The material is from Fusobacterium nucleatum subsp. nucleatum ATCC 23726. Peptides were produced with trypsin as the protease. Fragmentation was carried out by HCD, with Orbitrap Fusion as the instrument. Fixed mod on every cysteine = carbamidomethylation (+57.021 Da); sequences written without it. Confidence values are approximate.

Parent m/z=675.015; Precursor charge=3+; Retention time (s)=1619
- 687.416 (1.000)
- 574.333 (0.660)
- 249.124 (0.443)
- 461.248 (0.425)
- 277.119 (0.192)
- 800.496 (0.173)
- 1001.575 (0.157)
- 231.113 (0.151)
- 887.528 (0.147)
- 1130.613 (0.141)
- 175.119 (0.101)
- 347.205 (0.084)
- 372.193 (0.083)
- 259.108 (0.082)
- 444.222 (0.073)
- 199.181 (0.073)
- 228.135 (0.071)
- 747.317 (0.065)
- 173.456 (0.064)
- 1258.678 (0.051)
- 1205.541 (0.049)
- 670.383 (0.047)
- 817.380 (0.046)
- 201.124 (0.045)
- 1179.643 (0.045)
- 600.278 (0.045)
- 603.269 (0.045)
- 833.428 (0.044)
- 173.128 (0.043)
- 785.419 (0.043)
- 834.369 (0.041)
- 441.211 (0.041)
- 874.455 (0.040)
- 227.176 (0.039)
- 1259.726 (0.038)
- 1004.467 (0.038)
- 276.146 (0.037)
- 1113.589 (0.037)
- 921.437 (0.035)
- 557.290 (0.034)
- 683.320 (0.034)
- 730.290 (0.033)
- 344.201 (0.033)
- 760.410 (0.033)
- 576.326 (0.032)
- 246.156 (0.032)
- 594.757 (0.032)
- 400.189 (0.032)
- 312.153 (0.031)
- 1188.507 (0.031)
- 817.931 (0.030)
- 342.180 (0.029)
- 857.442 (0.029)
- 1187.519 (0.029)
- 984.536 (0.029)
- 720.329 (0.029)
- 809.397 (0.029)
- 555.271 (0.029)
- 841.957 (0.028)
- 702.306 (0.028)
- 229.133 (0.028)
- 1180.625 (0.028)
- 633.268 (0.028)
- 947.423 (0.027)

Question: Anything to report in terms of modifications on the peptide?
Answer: Yes, this peptide has oxidation on M6.

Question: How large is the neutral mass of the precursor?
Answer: 2022.023 Da; that is (m/z − 1.00728) times 3.

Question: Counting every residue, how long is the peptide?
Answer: Length: 17 residues.

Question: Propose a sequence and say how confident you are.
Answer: EFLNNM[Oxidation]KENSILINTAR (confidence 0.99)

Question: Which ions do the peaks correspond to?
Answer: 687.416 = y6; 574.333 = y5; 249.124 = a2; 461.248 = y4; 277.119 = b2; 800.496 = y7; 1001.575 = y9; 887.528 = y8; 1130.613 = y10; 175.119 = y1; 347.205 = y3; 372.193 = b3-H2O; 259.108 = b2-H2O; 444.222 = y4-NH3; 199.181 = internal IL-CO; 228.135 = internal LN; 747.317 = b6-H2O; 1205.541 = b10-H2O; 670.383 = y6-NH3; 201.124 = internal SI; 600.278 = b5-H2O; 603.269 = b10-H2O++; 173.128 = internal SI-CO; 227.176 = internal IL; 1004.467 = b8-H2O; 1113.589 = y10-NH3; 760.410 = y13++; 246.156 = y2; 342.180 = internal LNN; 984.536 = y9-NH3; 229.133 = y2-NH3

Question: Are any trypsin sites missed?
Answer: Yes, 1: after K7.

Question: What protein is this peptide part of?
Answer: 4-phosphoerythronate dehydrogenase (pdxB, D5RE86), residues 221 to 237.